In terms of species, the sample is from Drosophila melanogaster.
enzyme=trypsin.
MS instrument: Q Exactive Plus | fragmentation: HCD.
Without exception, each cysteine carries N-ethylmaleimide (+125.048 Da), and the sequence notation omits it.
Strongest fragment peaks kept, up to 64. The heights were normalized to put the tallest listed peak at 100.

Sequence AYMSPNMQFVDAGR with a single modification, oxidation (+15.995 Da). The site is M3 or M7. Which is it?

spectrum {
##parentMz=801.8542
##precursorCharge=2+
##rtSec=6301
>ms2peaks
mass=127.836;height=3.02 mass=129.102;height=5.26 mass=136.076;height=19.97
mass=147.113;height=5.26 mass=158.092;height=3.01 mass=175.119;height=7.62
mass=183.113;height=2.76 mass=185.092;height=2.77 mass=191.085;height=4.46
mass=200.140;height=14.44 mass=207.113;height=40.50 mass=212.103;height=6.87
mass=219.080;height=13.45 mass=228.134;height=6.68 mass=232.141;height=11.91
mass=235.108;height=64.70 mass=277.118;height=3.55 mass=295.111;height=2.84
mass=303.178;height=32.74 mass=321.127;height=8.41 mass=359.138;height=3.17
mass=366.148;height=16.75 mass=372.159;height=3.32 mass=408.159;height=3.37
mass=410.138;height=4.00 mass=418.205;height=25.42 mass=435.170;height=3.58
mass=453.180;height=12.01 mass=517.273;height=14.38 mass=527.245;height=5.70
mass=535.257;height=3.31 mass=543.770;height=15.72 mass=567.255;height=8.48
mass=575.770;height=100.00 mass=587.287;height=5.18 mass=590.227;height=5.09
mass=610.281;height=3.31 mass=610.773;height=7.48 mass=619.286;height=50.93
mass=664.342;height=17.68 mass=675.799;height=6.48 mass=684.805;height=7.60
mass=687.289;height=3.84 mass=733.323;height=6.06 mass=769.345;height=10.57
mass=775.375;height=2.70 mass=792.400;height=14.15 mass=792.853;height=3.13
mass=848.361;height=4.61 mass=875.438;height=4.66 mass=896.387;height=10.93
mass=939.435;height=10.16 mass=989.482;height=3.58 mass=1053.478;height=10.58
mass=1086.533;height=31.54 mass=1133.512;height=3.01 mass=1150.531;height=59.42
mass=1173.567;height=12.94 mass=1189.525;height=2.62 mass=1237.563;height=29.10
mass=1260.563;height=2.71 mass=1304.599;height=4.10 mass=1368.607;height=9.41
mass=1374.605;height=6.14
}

The modified residue is M7: AYMSPNM[Oxidation]QFVDAGR. Evidence: y10^2 at 575.770, y11^2 at 619.286 and y10 at 1150.531. Fits M7. Does not fit M3.

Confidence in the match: very high, 99%
Matched peaks: 175.12 y1, 232.14 y2, 303.18 y3, 418.21 y4, 517.27 y5, 664.34 y6, 792.40 y7, 939.44 y8, 1053.48 y9, 527.25 y9^2, 1150.53 y10, 575.77 y10^2, 1237.56 y11, 619.29 y11^2, 1368.61 y12, 684.81 y12^2, 235.11 b2, 366.15 b3, 453.18 b4, 158.09 y1-17, 775.38 y7-17, 875.44 y8-64, 989.48 y9-64, 1086.53 y10-64, 1133.51 y10-17, 543.77 y10-64^2, 567.26 y10-17^2, 1173.57 y11-64, 587.29 y11-64^2, 610.28 y11-18^2, 610.77 y11-17^2, 1304.60 y12-64, 675.80 y12-18^2, 435.17 b4-18, 207.11 a2, 792.85 p-18^2, 185.09 int. SP, 191.09 int. MS-28, 212.10 int. PN, 219.08 int. MS, 295.11 int. YM, 359.14 int. PNM[Oxidation], 136.08 immonium Y